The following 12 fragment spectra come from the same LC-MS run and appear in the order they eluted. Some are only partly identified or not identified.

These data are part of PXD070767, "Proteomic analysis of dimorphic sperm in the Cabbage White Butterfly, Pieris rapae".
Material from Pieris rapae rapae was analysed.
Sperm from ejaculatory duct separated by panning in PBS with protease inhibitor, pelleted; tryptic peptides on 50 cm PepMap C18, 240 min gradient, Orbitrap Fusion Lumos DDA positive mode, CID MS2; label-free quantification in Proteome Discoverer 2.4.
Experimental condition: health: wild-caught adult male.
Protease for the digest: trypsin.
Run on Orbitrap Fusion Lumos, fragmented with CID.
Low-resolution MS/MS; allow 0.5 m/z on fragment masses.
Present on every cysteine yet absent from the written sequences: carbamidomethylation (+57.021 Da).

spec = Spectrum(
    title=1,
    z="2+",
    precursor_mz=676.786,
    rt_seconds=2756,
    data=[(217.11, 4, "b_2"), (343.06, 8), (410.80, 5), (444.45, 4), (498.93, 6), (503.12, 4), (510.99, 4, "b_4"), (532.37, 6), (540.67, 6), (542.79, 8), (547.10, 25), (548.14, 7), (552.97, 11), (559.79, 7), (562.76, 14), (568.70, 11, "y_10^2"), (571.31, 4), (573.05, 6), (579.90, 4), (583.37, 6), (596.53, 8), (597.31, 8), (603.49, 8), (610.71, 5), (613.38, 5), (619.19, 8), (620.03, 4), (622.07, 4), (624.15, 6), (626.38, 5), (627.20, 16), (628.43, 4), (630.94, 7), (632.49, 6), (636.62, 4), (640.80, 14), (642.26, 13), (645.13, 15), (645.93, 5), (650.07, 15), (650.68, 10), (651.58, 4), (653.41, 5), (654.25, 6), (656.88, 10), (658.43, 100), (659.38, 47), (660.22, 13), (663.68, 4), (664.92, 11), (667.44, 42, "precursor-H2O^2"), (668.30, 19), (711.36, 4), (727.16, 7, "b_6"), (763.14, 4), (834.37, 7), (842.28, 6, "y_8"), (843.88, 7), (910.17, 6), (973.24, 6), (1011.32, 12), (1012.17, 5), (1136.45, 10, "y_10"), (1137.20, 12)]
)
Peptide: SEYMDTYSASAK - 0.90

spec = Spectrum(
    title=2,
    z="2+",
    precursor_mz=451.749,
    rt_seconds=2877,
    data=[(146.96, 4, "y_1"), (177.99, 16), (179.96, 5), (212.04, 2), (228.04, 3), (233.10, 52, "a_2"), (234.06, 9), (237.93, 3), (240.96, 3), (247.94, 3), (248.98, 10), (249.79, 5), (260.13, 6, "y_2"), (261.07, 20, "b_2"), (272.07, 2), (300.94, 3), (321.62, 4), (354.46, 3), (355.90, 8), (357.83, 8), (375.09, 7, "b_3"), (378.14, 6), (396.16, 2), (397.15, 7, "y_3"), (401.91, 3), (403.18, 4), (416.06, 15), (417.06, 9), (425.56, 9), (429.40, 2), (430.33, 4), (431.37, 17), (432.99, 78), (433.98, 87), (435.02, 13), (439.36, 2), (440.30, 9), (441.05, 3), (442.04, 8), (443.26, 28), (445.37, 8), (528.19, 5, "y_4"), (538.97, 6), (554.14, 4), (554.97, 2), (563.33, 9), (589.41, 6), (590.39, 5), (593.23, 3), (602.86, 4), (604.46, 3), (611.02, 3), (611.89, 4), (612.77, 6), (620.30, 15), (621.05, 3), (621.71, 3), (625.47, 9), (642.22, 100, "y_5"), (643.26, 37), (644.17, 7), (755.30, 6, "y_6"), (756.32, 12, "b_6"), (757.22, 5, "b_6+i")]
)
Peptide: FINMHIK - 0.99

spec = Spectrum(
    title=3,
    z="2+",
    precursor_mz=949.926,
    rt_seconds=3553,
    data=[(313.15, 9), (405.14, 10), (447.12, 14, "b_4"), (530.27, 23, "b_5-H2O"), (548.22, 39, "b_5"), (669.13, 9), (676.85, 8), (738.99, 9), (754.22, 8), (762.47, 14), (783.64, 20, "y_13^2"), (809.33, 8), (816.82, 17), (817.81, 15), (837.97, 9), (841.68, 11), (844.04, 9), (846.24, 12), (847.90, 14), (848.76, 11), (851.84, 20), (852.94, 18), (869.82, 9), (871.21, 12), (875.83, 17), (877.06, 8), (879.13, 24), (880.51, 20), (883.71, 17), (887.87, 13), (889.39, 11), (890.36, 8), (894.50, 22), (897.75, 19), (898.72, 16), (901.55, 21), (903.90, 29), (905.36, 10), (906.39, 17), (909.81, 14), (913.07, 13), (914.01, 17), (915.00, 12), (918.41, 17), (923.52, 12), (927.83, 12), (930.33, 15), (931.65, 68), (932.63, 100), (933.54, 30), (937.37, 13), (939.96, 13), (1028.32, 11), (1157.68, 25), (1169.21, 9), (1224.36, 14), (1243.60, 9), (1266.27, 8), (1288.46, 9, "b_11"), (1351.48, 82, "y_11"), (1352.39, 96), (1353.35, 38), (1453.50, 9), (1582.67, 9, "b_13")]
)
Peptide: FADLTPEEQEQM[Oxidation]M[Oxidation]GLK - 0.90

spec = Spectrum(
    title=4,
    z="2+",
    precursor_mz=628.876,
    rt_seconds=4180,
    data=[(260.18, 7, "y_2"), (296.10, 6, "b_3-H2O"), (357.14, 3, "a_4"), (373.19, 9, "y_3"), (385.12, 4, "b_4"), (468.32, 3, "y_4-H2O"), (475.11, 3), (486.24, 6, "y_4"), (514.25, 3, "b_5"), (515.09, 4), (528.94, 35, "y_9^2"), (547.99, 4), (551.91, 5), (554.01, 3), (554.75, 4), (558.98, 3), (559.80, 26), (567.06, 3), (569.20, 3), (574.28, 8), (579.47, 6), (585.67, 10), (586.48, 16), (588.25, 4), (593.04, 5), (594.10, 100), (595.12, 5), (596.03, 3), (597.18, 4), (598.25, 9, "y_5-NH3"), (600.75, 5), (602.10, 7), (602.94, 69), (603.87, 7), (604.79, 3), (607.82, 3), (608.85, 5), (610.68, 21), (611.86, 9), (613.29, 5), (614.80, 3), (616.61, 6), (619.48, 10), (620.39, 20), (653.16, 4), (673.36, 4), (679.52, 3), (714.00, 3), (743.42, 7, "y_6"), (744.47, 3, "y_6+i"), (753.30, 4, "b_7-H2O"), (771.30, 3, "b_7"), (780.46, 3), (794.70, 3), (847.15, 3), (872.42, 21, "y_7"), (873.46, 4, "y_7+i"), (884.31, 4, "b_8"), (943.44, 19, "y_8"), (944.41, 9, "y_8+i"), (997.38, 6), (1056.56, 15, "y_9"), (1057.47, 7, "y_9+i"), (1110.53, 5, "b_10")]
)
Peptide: VTLAEQEIILK - 0.99

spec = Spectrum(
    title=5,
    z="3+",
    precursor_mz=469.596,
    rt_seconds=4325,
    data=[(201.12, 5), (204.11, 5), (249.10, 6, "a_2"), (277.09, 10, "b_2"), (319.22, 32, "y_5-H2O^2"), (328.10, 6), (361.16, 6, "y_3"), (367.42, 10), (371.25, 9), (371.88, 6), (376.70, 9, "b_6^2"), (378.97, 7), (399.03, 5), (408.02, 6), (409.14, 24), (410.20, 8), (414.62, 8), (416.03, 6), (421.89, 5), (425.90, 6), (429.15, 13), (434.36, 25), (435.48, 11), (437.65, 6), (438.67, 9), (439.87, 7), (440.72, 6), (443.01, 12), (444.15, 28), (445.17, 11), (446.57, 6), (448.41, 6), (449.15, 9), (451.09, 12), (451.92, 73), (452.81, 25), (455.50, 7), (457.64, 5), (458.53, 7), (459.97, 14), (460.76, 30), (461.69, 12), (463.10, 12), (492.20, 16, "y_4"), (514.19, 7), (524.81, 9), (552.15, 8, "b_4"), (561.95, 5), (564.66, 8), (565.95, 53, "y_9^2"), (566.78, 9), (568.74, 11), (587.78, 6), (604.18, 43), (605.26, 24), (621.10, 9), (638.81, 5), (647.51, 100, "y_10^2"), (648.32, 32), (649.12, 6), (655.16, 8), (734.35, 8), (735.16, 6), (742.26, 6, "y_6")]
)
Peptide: IYKFISYMTIK - 0.99

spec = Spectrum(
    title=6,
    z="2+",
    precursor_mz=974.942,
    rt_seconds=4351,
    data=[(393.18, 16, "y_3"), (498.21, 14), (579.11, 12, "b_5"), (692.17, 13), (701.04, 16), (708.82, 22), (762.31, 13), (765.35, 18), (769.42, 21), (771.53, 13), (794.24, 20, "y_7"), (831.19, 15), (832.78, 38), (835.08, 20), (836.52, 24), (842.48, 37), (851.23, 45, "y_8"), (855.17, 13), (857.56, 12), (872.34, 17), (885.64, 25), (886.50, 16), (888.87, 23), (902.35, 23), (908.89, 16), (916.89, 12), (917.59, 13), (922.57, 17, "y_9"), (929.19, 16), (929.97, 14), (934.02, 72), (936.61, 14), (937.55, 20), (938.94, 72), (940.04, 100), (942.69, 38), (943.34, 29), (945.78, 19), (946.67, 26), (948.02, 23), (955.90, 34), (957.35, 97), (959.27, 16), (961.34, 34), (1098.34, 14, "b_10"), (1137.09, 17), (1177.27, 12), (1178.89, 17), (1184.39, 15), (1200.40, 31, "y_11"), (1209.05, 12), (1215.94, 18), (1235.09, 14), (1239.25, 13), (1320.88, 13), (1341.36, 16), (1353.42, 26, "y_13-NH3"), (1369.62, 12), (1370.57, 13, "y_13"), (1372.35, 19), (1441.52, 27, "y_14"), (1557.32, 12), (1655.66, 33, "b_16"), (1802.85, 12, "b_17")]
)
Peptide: ACIYAGLDYAGSNAEVM[Oxidation]K - 0.99

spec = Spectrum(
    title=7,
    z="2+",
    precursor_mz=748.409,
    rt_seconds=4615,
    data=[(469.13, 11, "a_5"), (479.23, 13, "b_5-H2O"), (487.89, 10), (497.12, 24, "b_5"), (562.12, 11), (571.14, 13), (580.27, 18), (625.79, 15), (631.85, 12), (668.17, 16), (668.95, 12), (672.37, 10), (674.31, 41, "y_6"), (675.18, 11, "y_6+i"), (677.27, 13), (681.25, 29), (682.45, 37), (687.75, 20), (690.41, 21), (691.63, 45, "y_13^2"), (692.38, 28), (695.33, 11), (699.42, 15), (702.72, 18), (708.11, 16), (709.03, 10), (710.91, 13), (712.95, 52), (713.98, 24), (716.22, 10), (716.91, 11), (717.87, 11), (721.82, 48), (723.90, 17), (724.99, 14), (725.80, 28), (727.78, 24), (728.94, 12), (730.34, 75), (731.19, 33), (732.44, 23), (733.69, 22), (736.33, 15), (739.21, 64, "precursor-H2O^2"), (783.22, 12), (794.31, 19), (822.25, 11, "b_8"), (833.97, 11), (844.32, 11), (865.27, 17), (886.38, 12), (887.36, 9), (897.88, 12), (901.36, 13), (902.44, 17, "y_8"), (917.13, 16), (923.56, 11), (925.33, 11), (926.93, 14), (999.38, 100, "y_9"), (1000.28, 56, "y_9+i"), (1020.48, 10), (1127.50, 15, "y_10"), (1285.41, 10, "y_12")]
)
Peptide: LPGTQPLDALESVR - 0.90

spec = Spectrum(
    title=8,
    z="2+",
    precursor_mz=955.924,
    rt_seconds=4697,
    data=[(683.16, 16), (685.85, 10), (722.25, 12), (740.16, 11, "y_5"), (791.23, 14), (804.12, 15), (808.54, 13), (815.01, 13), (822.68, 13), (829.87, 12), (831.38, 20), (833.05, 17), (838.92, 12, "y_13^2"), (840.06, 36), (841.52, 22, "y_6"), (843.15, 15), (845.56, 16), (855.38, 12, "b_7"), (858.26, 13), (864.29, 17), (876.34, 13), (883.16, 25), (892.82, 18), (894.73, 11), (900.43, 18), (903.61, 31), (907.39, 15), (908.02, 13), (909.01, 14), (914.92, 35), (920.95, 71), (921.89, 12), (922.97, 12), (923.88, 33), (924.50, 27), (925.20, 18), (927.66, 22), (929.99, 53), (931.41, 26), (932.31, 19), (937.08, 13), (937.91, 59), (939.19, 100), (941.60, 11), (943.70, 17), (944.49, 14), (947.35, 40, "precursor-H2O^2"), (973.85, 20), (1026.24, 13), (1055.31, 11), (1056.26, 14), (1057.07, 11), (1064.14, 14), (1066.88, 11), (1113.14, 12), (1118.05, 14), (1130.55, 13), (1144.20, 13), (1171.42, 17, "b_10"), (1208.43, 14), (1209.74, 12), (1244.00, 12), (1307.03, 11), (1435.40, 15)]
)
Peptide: SFLENTYNTTWEDYK - 0.90

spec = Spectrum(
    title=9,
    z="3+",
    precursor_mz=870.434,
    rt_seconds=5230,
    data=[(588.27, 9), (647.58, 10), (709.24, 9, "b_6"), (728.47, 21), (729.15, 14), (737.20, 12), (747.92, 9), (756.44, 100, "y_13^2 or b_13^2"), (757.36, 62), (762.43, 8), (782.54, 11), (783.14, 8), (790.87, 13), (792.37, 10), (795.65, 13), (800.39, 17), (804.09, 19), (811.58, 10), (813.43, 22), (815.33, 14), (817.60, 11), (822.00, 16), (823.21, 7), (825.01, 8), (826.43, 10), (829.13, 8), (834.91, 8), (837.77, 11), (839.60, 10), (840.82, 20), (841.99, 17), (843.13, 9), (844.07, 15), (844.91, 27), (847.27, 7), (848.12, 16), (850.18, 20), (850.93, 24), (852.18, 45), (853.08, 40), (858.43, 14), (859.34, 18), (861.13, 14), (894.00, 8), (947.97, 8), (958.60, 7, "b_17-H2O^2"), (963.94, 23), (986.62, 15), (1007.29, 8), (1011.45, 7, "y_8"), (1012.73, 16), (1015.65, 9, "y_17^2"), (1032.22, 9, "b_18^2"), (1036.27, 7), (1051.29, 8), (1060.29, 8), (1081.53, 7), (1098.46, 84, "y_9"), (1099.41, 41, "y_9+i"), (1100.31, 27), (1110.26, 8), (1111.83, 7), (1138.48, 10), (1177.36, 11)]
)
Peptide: QILPQEYIIPQSTSGYDEIVCR - 0.60

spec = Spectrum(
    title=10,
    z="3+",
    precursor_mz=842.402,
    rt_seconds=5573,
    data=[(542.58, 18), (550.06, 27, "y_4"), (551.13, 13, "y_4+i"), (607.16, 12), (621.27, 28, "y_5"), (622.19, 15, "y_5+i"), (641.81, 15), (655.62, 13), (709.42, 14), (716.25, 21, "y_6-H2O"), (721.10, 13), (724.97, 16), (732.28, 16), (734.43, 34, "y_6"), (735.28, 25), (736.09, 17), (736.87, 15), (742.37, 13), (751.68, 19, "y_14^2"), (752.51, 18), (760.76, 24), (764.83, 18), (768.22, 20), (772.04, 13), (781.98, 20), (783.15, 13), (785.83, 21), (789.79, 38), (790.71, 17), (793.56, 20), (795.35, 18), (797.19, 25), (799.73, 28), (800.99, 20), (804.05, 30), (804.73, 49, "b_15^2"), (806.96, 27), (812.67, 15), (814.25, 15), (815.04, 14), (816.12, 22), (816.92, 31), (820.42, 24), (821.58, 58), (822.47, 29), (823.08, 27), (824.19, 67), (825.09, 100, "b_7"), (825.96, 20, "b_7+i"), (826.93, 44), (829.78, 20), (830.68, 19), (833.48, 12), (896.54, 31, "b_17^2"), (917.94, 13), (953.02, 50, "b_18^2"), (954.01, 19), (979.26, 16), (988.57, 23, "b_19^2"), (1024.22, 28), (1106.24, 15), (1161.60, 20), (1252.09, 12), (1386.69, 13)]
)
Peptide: NSPFTYDVVDNLGNAAIIAENCK - 0.45; else NSPFTYDVVDNIGNAAIIAENCK - 0.45

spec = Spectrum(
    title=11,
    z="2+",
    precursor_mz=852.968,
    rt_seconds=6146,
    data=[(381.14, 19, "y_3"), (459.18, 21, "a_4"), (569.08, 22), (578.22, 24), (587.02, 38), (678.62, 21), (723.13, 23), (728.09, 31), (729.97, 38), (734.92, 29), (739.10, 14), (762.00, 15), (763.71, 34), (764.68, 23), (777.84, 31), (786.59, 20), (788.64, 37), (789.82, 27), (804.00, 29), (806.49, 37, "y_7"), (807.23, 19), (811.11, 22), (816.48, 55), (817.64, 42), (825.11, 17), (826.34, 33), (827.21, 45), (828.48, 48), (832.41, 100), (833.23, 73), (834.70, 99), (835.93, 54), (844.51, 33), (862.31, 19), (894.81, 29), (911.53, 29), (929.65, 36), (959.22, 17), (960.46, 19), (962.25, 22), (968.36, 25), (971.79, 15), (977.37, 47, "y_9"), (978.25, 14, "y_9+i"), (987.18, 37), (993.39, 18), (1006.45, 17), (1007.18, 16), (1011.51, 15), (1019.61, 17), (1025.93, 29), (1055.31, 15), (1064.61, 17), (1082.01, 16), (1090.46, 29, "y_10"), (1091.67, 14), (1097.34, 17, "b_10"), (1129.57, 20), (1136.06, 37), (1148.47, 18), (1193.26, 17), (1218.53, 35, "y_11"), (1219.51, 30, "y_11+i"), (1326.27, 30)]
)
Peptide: LEMLQIGNVVNIFSK - 0.90

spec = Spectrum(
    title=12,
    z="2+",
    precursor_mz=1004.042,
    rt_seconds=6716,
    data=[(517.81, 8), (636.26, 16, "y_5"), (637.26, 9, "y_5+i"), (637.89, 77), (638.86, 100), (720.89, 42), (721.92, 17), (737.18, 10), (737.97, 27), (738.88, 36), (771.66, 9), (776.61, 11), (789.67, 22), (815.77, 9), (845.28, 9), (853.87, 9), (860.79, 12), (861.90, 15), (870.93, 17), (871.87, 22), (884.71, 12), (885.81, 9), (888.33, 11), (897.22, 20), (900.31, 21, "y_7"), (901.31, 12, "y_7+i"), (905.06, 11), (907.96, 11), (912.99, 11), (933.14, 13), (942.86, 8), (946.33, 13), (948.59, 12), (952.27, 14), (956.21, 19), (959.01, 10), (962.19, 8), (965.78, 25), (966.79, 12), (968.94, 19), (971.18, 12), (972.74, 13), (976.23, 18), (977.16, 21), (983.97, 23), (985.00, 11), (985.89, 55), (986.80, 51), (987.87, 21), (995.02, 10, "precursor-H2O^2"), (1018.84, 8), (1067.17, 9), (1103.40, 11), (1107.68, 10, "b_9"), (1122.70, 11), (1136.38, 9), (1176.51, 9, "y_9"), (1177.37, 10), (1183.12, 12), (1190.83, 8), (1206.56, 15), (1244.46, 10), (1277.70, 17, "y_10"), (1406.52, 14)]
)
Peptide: IIDLFQTYITYYVLNK - 0.90